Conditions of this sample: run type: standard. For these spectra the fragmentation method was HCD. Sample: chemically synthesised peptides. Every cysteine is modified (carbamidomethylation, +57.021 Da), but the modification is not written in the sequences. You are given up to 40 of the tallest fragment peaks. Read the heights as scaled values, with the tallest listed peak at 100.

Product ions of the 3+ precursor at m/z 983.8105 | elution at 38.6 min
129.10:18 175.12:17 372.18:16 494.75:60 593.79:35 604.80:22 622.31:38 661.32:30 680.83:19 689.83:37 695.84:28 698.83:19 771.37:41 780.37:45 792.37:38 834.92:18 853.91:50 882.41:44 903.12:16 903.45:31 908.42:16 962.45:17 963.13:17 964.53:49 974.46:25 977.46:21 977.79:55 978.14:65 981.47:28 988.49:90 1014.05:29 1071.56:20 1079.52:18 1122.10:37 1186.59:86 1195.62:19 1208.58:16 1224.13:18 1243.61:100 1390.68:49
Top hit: AKHESLDDLQASTYFGPTPVMGTQEAR
Conf.: very likely
Modifications: none
Theoretical neutral mass: 2948.3974 Da
Bond coverage: 9 of 26
Assigned peaks:
175.12: y1
661.32: y6
792.37: y7
988.49: y9
494.75: y9++
1186.59: y11
593.79: y11++
1243.61: y12
622.31: y12++
1390.68: y13
695.84: y13++
1208.58: b11
604.80: b11++
698.83: b13++
780.37: b14++
853.91: b15++
882.41: b16++
981.47: b18++
1079.52: b20++
962.45: y18-NH3++
689.83: b13-H2O++
771.37: b14-H2O++
977.79: prec-H2O+++
978.14: prec-NH3+++